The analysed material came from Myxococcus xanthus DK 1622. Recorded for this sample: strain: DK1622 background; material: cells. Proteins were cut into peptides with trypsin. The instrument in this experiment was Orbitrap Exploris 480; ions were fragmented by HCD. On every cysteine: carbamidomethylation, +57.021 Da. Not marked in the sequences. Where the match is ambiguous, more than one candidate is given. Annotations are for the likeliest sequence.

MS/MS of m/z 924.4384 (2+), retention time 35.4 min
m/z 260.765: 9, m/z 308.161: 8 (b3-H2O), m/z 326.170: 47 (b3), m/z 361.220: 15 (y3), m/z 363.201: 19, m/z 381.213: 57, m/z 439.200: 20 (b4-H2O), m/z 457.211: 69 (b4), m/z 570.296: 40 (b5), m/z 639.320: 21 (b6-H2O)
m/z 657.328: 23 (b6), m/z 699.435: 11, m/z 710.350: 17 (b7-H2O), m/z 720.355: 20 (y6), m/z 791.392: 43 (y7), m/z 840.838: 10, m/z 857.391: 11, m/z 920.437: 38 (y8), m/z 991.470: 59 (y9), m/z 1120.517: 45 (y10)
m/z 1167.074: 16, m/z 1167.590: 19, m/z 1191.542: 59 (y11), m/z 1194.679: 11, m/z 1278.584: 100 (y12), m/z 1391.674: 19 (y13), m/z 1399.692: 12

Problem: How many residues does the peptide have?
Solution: It contains 17 residues.

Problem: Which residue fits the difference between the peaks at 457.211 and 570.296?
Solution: Observed difference: 113.085. Matching residue: leucine or isoleucine (L/I). Residue mass: 113.084.

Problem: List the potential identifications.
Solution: [-17.0265]-QLTMLSAEAEATEESVR
Estimated confidence: 0.99
Not ruled out: none close

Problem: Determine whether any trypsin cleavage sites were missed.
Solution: No missed cleavages.

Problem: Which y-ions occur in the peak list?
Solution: y3, y6, y7, y8, y9, y10, y11, y12 and y13.

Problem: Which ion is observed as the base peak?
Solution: Peak at m/z 1278.584, assigned y12: the last 12 residues (SAEAEATEESVR), charge 1+.

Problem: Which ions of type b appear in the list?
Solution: b3, b4, b5 and b6.